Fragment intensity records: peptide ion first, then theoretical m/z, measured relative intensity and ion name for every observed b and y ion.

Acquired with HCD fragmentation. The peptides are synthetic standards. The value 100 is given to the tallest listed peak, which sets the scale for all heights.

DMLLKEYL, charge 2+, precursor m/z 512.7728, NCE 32
132.102	46	y1+
247.075	100	b2+
295.165	13	y2+
360.159	32	b3+
424.208	5	y3+
473.243	12	b4+
552.303	61	y4+
665.387	69	y5+
730.380	30	b6+
778.471	51	y6+
893.444	11	b7+

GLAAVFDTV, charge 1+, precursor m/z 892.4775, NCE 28
171.113	8	b2+
219.134	11	y2+
242.150	47	b3+
313.187	100	b4+
334.161	4	y3+
412.255	59	b5+
481.229	9	y4+
559.324	15	b6+
580.298	7	y5+
651.335	3	y6+
674.351	7	b7+
722.372	1	y7+
775.398	10	b8+

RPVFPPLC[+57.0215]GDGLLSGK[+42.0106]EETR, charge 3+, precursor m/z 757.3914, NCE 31
175.119	5	y1+
254.161	1	b2+
276.167	11	y2+
299.179	10	b5++
347.705	5	b6++
352.682	2	y5++
353.230	6	b3+
404.247	1	b7++
405.209	7	y3+
424.709	2	y7++
481.251	2	y8++
484.263	6	b8++
500.298	41	b4+
512.773	2	b9++
534.252	10	y4+
570.287	4	b10++
597.351	5	b5+
598.798	20	b11++
655.340	11	b12++
704.357	7	y5+
711.882	5	b13++
755.398	4	b14++
761.379	40	y6+
807.488	32	b7+
848.411	100	y7+
885.938	4	y16++
961.495	57	y8+
967.518	7	b8+
1024.540	2	b9+
1074.579	4	y9+
1131.600	10	y10+
1139.567	8	b10+
1196.588	32	b11+
1246.627	2	y11+
1303.649	6	y12+
1309.672	14	b12+

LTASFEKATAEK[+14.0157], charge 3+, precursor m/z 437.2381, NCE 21
215.139	13	b2+
462.256	1	y4+
469.253	3	y8++
512.769	10	y9++
533.293	3	y5+
548.288	100	y10++
598.812	85	y11++
661.388	1	y6+
790.430	1	y7+

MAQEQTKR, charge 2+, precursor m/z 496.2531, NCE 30
175.119	43	y1+
203.085	36	b2+
331.143	12	b3+
395.214	59	y6++
404.262	19	y3+
430.733	92	y7++
460.186	13	b4+
532.320	45	y4+
661.363	100	y5+
789.421	96	y6+
860.458	64	y7+

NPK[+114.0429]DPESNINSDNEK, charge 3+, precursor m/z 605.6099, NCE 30
147.113	3	y1+
212.103	2	b2+
276.155	2	y2+
390.198	8	y3+
398.185	3	b6++
410.196	4	y7++
441.701	5	b7++
454.241	7	b3+
498.723	5	b8++
505.225	7	y4+
555.265	3	b9++
569.268	12	b4+
592.257	35	y5+
623.781	5	y11++
706.300	100	y6+
795.363	7	b6+
802.363	6	y13++
819.384	20	y7+
850.890	4	y14++
882.395	10	b7+
933.427	9	y8+
996.438	14	b8+
1020.459	9	y9+
1109.522	1	b9+
1246.555	2	y11+

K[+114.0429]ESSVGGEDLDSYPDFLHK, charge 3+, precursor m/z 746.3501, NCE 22
147.113	5	y1+
284.172	8	y2+
330.179	3	y5++
372.188	11	b2+
378.706	20	y6++
444.707	2	b8++
459.220	4	b3+
460.237	8	y7++
502.220	14	b9++
503.753	8	y8++
544.324	6	y4+
546.252	3	b4+
558.762	6	b10++
561.267	9	y9++
616.276	14	b11++
617.809	6	y10++
645.320	16	b5+
659.351	4	y5+
659.792	16	b12++
675.322	7	y11++
702.342	8	b6+
741.323	10	b13++
756.404	100	y6+
759.363	6	b7+
768.354	7	y13++
796.865	8	y14++
846.399	3	y15++
847.363	2	b15++
888.406	8	b8+
889.915	6	y16++
919.467	17	y7+
933.431	25	y17++
977.439	2	b17++
997.953	5	y18++
1003.433	26	b9+
1006.499	24	y8+
1045.969	5	b18++
1116.517	6	b10+
1121.526	30	y9+
1231.544	6	b11+
1234.610	3	y10+
1318.576	7	b12+
1481.639	6	b13+

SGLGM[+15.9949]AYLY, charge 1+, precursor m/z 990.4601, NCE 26
258.145	1	b3+
295.165	3	y2+
315.166	5	b4+
458.229	3	y3+
462.202	32	b5+
529.266	3	y4+
533.239	63	b6+
676.301	4	y5+
696.302	100	b7+
733.323	6	y6+
809.386	75	b8+
846.407	4	y7+